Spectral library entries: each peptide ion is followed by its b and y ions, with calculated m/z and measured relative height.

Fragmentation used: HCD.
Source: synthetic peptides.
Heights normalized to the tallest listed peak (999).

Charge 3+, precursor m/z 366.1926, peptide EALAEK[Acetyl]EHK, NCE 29
147.113 = 180 <y1>
201.087 = 150 <b2>
284.172 = 240 <y2>
292.164 = 160 <y4²⁺>
356.685 = 200 <y5²⁺>
392.203 = 999 <y6²⁺>
413.214 = 120 <y3>
448.745 = 200 <y7²⁺>
484.264 = 30 <y8²⁺>
583.320 = 519 <y4>
712.362 = 400 <y5>
783.400 = 390 <y6>

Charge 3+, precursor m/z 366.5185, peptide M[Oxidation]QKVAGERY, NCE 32
182.081 = 30 <y1>
262.627 = 10 <y4²⁺>
276.101 = 100 <b2>
298.145 = 10 <y5²⁺>
338.182 = 170 <y2>
404.196 = 50 <b3>
411.727 = 30 <y7²⁺>
467.225 = 200 <y3>
503.265 = 40 <b4>
524.246 = 999 <y4>
595.283 = 829 <y5>
694.352 = 260 <y6>

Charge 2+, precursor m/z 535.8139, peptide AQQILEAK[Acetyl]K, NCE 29
147.113 = 10 <y1>
200.103 = 889 <b2>
315.695 = 60 <y5²⁺>
317.218 = 400 <y2>
328.162 = 619 <b3>
388.255 = 589 <y3>
436.266 = 30 <y7²⁺>
441.246 = 160 <b4>
500.295 = 10 <y8²⁺>
517.298 = 500 <y4>
554.330 = 30 <b5>
630.382 = 999 <y5>
743.466 = 649 <y6>
871.525 = 719 <y7>

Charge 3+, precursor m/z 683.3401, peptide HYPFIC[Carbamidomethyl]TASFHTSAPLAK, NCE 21
147.113 = 20 <y1>
218.150 = 10 <y2>
301.130 = 639 <b2>
412.735 = 30 <y8²⁺>
428.287 = 20 <y4>
529.785 = 10 <y10²⁺>
586.356 = 10 <y6>
681.308 = 40 <b11²⁺>
687.404 = 30 <y7>
695.843 = 10 <y13²⁺>
731.832 = 10 <b12²⁺>
752.385 = 10 <y14²⁺>
810.867 = 20 <b14²⁺>
824.462 = 30 <y8>
874.445 = 999 <y16²⁺>
915.935 = 10 <b16²⁺>
951.454 = 30 <b17²⁺>
955.977 = 80 <y17²⁺>

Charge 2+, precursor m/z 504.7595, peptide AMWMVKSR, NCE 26
175.119 = 30 <y1>
203.085 = 130 <b2>
262.151 = 90 <y2>
310.681 = 30 <y5²⁺>
389.164 = 210 <b3>
390.246 = 180 <y3>
403.721 = 999 <y6²⁺>
469.241 = 270 <y7²⁺>
489.314 = 400 <y4>
520.205 = 50 <b4>
619.273 = 20 <b5>
620.355 = 549 <y5>
806.434 = 639 <y6>
937.475 = 10 <y7>

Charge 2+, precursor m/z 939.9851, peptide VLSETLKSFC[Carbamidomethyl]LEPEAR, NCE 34
175.119 = 120 <y1>
213.160 = 180 <b2>
246.156 = 200 <y2>
300.192 = 60 <b3>
429.234 = 30 <b4>
472.251 = 460 <y4>
530.282 = 80 <b5>
601.294 = 80 <y5>
618.806 = 110 <y10²⁺>
675.348 = 30 <y11²⁺>
714.378 = 90 <y6>
725.872 = 60 <y12²⁺>
833.909 = 120 <y14²⁺>
858.493 = 30 <b8>
874.409 = 170 <y7>
890.451 = 60 <y15²⁺>
1021.477 = 280 <y8>
1108.509 = 999 <y9>
1236.604 = 549 <y10>
1349.688 = 250 <y11>
1407.719 = 30 <b12>
1450.736 = 170 <y12>
1579.778 = 50 <y13>
1666.811 = 120 <y14>